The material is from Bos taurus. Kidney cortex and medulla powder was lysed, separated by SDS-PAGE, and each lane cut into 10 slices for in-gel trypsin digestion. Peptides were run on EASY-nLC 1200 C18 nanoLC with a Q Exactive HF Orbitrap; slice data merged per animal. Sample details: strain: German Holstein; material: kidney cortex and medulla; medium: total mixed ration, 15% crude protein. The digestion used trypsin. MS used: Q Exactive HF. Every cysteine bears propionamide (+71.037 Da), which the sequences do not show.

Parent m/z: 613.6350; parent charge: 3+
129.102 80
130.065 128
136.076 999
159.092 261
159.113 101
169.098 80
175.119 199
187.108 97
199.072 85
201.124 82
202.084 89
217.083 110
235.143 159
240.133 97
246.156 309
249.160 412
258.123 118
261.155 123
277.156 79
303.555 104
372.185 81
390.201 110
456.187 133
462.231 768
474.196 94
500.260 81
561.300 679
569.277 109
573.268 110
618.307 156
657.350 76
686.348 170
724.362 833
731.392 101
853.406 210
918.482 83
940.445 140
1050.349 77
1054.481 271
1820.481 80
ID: VSAWELVNSEYVSEAR
How sure: confident
Mods: none | Elemental formula: C81H123N21O28 | Calculated monoisotopic mass: 1837.8846 Da | Backbone bonds with an ion: 11 of 15 | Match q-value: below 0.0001 | From protein: Epiplakin 1 (EPPK1, A0A3Q1LMV9) | Measured neutral mass: 1837.883 Da | Residues the ladder does not order: V1-S2, A3-E5, S13-E14
Fragment ions: 136.076 (immonium Y), 724.362 (y6), 462.231 (y4), 561.300 (y5), 246.156 (y2), 1054.481 (y9), 159.092 (immonium W), 853.406 (y7), 175.119 (y1), 686.348 (b6), 940.445 (y8), 258.123 (AW internal), 217.083 (SE internal), 573.268 (b5), 159.113 (a2), 187.108 (b2), 240.133 (b3-H2O), 474.196 (SAWE internal), 202.084 (NS internal), 199.072 (SE-H2O internal), 169.098 (b2-H2O)